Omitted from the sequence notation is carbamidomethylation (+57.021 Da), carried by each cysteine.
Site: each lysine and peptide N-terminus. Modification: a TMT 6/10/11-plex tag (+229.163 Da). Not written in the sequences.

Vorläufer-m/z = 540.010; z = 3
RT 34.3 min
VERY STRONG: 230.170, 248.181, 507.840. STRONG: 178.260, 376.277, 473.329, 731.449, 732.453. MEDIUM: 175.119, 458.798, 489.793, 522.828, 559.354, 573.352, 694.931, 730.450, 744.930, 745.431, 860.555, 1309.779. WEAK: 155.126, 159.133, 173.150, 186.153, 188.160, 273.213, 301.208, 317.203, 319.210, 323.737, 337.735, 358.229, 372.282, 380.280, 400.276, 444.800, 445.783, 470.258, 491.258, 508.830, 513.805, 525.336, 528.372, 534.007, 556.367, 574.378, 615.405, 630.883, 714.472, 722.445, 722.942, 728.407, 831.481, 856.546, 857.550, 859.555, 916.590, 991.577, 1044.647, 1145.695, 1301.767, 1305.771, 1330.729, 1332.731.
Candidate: SKLEQTPK
Certainty: 0.99
Chemical formula: C64[13C]12H131N14[15N]3O20
Share of listed intensity explained: 31%
Cleavages seen: 7 of 7
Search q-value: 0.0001
Stretches of unproven order: none
Peak labels: whole tag = 230.17, b1 = 317.20, b2^2+ = 337.74, y1 = 376.28, b4^2+ = 458.80, y2 = 473.33, b5^2+ = 522.83, precursor-18^3+ = 534.01, y3-18 = 556.37, b6^2+ = 573.35, y3 = 574.38, y5 = 831.48, b4 = 916.59, b5 = 1044.65, b6 = 1145.70

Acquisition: The sample is from Cricetulus griseus. Sample details: tmt channels: CHO-K1-IgG cells, CHL-YN-IgG cells, lung tissue (triplicates); fraction: 24. The proteins underwent trypsin digestion. Which instrument and fragmentation? Orbitrap Fusion Lumos and HCD.